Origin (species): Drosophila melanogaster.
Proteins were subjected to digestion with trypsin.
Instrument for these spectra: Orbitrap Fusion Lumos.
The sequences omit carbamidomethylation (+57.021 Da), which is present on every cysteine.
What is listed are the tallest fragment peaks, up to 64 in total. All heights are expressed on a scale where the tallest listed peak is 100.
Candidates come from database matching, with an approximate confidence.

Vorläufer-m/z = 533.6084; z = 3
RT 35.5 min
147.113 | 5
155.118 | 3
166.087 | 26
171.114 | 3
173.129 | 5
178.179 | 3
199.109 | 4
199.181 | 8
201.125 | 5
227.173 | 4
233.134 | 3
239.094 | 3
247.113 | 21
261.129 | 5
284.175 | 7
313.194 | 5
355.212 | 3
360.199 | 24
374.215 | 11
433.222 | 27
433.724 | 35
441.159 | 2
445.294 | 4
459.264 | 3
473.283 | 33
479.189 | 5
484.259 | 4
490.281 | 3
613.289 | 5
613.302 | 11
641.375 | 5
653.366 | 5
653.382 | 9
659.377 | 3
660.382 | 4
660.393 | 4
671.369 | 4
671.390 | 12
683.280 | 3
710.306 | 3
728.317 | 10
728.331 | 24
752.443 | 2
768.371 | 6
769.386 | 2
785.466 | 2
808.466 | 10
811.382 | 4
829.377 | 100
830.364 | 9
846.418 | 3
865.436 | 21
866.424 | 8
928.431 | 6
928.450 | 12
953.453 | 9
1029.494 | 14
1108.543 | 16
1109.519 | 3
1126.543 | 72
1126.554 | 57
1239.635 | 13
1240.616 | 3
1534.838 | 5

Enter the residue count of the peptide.
14 residues.

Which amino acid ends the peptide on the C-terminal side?
Lysine, symbol K.

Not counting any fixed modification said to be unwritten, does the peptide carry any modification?
Yes. The peptide carries the following: oxidation on M2.

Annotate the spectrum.
y(1) (147.113) | y(2) (284.175) | y(3) (355.212) | y(4) (484.259) | y(5) (613.302) | y(6) (728.317) | y(7) (829.377) | y(8) (928.450) | y(9) (1029.494) | y(10) (1126.543) | y(11) (1239.635) | b(2) (247.113) | b(3) (360.199) | b(4) (473.283) | b(6) (671.390) | y(10)-H2O (1108.543) | y(10)-NH3 (1109.519) | b(6)-H2O (653.366) | b(7)-H2O (752.443) | internal PT-CO (171.114) | internal TV-CO (173.129) | internal PT (199.109) | internal TV (201.125) | internal M[+15.9949]I-CO (233.134) | internal M[+15.9949]I (261.129) | internal M[+15.9949]IL (374.215)

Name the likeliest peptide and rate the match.
VM[+15.9949]ILPTVTDEEAHK (confidence 99%)

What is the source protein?
1-Cys peroxiredoxin (Prx6b, Q9GPQ1), residues 183 to 196.

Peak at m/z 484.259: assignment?
For m/z 484.259, the assignment is y(4): the last 4 residues (EAHK), charge 1+.

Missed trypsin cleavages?
No site was missed.